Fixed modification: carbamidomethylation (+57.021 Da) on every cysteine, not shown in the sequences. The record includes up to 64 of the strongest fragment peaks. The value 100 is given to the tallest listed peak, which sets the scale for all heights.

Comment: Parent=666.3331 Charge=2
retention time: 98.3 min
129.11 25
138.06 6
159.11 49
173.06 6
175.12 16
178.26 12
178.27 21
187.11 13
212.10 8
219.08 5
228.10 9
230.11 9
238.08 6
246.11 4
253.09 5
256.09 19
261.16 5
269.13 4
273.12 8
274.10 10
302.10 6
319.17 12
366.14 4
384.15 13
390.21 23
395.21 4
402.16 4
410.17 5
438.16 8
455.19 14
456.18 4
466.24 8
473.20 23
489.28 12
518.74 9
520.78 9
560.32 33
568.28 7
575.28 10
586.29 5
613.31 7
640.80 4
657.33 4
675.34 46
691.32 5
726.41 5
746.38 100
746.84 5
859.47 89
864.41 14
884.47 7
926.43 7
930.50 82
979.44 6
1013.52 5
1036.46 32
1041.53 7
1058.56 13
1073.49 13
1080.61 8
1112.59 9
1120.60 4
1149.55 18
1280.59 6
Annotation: 746.38 (y8); 859.47 (y9); 930.50 (y10); 675.34 (y7); 560.32 (y6); 390.21 (y4); 473.20 (b5); 256.09 (b3-H2O); 175.12 (y1); 455.19 (b5-H2O); 1058.56 (y11); 384.15 (b4-H2O); 319.17 (y3); 489.28 (y5); 274.10 (b3); 230.11 (internal-TQ); 520.78 (y11-H2O++); 212.10 (internal-TQ-H2O); 568.28 (b6-H2O); 1041.53 (y11-NH3); 173.06 (b2); 586.29 (b6); 402.16 (b4); 657.33 (b7); 456.18 (b5-NH3); 246.11 (a3)
First choice: DGTQALADAVAGSR
ID confidence: secure, 99%
Modifications: none | Chemical formula: C53H90N18O22 | Share of listed intensity explained: 60% | Cleavages seen: 11 of 13 | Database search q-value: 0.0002 | Taxon: Rhizobium etli | Observed mass: 1330.652 Da

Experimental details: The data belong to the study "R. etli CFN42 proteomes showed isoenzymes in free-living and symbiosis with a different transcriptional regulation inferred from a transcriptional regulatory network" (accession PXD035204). Species of origin: Rhizobium etli CFN 42. Sample details: strain: CFN42; material: bacteroids from root nodules; setting: symbiosis with Phaseolus vulgaris; time: 18 days post-inoculation. Digest: trypsin. Acquired on LTQ with HCD.